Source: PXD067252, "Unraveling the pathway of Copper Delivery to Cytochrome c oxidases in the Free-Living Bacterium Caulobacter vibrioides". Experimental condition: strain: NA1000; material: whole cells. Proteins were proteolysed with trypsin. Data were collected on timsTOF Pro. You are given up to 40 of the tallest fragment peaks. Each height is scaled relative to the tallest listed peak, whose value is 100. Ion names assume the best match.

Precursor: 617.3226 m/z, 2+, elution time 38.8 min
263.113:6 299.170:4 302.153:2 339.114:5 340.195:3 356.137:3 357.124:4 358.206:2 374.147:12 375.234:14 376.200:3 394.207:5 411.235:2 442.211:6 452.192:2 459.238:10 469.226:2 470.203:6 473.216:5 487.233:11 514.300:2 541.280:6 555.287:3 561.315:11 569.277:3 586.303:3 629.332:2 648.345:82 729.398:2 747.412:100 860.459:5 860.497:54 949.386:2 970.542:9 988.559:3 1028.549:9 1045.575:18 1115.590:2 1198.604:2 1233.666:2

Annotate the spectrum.
375.23,y3 +SIR
561.32,y4 +W
648.35,y5 +S
747.41,y6 +V
860.50,y7 +I
988.56,y8 +Q
1045.58,y9 +G
374.15,b4
487.23,b5 +I
586.30,b6 +V
358.21,y3-NH3
729.40,y6-H2O
970.54,y8-H2O
1028.55,y9-NH3
356.14,b4-H2O
357.12,b4-NH3
469.23,b5-H2O
470.20,b5-NH3
569.28,b6-NH3
459.24,a5
299.17,internal GQI

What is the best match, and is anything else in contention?
GMGQIVSWSIR
Assignment confidence: very strong, 99%

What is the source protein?
Ribonucleoside-diphosphate reductase subunit beta (CCNA_00261, A0A0H3C4U9), residues 189 to 199.

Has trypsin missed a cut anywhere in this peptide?
There are none.

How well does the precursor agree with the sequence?
Error in ppm: -2.4 (calculated m/z 617.3241).

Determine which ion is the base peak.
Ion y6 is the peak at m/z 747.412: the last 6 residues (VSWSIR), charge 1+.